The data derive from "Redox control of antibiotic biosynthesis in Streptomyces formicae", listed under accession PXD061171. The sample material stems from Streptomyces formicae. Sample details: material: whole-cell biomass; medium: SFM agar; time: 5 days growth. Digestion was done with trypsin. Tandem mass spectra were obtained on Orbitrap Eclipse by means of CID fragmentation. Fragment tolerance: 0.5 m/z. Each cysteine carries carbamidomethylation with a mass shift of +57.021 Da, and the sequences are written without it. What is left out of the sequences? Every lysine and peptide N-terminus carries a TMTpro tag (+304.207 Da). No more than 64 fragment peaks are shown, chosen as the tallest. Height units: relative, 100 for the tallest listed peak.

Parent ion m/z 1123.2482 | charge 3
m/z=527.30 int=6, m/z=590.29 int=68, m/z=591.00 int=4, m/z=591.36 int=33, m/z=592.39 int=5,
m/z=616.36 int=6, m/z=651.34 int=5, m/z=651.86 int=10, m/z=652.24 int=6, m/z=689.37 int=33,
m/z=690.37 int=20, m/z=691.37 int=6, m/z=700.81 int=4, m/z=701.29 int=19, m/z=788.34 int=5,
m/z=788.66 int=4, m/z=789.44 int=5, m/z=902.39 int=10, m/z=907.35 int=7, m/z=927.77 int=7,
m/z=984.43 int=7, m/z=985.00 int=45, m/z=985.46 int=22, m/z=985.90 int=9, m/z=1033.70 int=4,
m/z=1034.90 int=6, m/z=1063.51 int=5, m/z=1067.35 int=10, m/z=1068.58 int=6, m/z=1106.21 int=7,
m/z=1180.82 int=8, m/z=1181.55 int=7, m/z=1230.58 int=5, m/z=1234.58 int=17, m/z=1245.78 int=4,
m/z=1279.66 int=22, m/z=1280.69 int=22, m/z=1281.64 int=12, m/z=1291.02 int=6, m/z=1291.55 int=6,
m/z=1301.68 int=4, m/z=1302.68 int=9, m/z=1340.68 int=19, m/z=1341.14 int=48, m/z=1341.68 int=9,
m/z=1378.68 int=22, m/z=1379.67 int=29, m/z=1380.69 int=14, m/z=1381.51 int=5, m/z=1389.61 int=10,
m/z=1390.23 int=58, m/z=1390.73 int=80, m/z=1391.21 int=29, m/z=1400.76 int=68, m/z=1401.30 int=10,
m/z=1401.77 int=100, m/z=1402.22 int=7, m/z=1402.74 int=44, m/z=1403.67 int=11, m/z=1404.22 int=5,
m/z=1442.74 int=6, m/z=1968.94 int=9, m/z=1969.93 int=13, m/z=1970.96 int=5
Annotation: 590.29 (y6), 689.37 (y7 +V), 788.34 (y8 +V), 907.35 (y18^2+), 985.00 (y20^2+ +PG), 1230.58 (b9), 1301.68 (b10 +A), 1400.76 (b11 +V), 1234.58 (b22^2+), 1340.68 (b24^2+ +IV), 1389.61 (b25^2+ +V)
Matches: {"FTASFGTDVAVPGAWDPSAADVIVVPGGGFR": "60%"}
Neutral mass: 3366.723 Da